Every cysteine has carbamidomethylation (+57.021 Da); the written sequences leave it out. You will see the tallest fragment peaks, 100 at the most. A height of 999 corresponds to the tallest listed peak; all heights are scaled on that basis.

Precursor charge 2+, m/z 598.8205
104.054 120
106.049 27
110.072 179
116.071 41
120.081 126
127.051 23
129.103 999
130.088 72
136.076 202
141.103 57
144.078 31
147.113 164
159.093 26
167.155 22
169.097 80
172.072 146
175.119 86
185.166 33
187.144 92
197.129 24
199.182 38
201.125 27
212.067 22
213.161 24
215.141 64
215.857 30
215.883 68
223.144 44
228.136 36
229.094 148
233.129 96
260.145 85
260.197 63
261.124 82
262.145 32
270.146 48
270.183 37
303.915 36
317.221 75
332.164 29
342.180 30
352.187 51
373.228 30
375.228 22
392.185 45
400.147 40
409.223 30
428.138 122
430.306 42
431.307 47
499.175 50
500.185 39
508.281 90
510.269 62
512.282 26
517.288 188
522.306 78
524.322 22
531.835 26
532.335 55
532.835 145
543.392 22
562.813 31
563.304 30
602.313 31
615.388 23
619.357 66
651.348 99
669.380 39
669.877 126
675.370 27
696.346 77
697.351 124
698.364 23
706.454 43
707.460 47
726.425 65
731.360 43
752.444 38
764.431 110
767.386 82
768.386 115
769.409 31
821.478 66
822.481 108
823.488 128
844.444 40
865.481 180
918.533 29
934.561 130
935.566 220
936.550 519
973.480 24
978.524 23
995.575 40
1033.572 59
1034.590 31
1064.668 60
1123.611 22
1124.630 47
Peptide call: YPATLELFSR
Assignment confidence: very high, 99%
Alternatives: n/a
PTMs: none
Formula: C56H85N13O16
Monoisotopic mass: 1195.6237 Da
Matched intensity: 18%
Bond coverage: 8 of 9
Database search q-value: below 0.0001
From protein: Telomerase protein component 1 (Tep1, P97499)
Measured neutral mass: 1195.626 Da
Marked peaks: 175.119 -> y1, 409.223 -> y3, 522.306 -> y4, 651.348 -> y5, 764.431 -> y6, 865.481 -> y7, 1033.572 -> y9, 517.288 -> y9^2, 261.124 -> b2, 332.164 -> b3, 508.281 -> y9-18^2, 233.129 -> a2, 120.081 -> immonium F, 136.076 -> immonium Y
Another precursor seems to contribute: MKLDYILGLK [z=2] - 147.113 -> y1, 260.145 -> b2, 260.197 -> y2, 317.221 -> y3, 373.228 -> b3, 430.306 -> y4, 543.392 -> y5, 706.454 -> y6, 821.478 -> y7, 934.561 -> y8

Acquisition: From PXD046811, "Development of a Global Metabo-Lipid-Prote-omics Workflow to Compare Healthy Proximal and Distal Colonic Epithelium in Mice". The sample was obtained from Mus musculus. enzyme=trypsin. Instrument used: Q Exactive HF-X. Fragmentation used: HCD.